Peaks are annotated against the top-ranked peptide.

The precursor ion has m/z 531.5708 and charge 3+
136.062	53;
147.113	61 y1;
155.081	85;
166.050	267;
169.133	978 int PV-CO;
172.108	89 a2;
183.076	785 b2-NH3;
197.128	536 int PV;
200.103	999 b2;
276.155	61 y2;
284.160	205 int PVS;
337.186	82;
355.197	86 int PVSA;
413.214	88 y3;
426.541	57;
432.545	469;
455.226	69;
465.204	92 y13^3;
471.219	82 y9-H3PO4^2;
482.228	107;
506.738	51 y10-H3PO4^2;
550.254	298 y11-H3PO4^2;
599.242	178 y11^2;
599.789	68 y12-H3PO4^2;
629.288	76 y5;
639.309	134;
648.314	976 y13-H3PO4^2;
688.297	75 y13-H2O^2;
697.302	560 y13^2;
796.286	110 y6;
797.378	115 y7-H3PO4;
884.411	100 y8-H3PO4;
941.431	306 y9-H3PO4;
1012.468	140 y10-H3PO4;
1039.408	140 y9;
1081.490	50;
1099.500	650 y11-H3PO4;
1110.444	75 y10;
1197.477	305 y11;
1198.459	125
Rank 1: AQPVSAGSVS(ph)SEHEK
How sure: 0.90
Competing matches: nothing close
Modifications: phosphorylation on S10 | Calculated mass: 1591.6879 Da | Error: +1.7 ppm | Explained intensity: 85% | Taxon: Pseudomonas aeruginosa | Observed mass: 1591.691 Da | Order not fixed by the main ion series: A1-Q2, P3-V4, G7-V9, S11-E12

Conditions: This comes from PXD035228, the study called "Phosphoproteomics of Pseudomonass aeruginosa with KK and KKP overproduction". The sample comes from Pseudomonas aeruginosa PAO1. Conditions of this sample: strain: PAO1; genotype: overexpression of pfkA-pfkB-pfpC (KKP) from pHERD20T; treatment: L-arabinose induction; medium: LB with ampicillin. The digest was prepared with trypsin. MS instrument: Q Exactive HF | fragmentation: HCD.